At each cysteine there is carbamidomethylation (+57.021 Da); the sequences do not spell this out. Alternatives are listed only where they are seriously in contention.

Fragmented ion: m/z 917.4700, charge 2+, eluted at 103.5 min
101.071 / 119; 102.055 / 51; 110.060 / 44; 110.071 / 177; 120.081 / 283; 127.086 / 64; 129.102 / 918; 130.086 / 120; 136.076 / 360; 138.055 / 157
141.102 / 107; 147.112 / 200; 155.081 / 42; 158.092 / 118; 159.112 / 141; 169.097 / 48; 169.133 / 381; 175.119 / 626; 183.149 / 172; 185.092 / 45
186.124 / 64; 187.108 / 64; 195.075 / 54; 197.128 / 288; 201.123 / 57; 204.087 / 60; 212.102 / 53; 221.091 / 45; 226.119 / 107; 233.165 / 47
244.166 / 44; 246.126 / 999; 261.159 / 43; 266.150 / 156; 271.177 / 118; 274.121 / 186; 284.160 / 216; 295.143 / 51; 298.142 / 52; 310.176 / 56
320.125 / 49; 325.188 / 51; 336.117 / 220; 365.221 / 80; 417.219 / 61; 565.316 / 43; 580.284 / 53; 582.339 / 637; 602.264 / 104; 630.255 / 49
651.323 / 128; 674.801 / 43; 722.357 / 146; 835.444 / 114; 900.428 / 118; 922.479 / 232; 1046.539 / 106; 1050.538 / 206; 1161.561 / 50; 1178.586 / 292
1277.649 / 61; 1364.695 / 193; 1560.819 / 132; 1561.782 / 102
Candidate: [Carbamyl]-MVPVSVQQSLAAYNQR 99%
Theoretical neutral mass: 1832.9203 Da | Precursor error: +2.8 ppm | Matched intensity: 44% | Protein: Programmed cell death 6-interacting protein (PDCD6IP, Q8WUM4) | Location: 358-373 | Order taken from the database: M1-V2, P3-V4, N14-Q15
Identified fragments: imm Q 101.071; imm Y 136.076; y1-NH3 158.092; y1 175.119; a2 246.126; internal-PVS-H2O 266.150; b2 274.121; internal-PVS 284.160; y3 417.219; y4 580.284; y5 651.323; y6 722.357; y7 835.444; y8 922.479; y9 1050.538; y10-NH3 1161.561; y10 1178.586; y11 1277.649; y12 1364.695; y14 1560.819

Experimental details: Material from Homo sapiens was analysed. Sample conditions: strain: HUVEC (primary human umbilical vein endothelial cells); material: endothelial cells; treatment: interleukin 1-beta; extract: cytoplasmic fraction; method: Q Exactive, data-dependent acquisition, label-free. Protein digestion was performed with trypsin. Fragment ions were generated by HCD.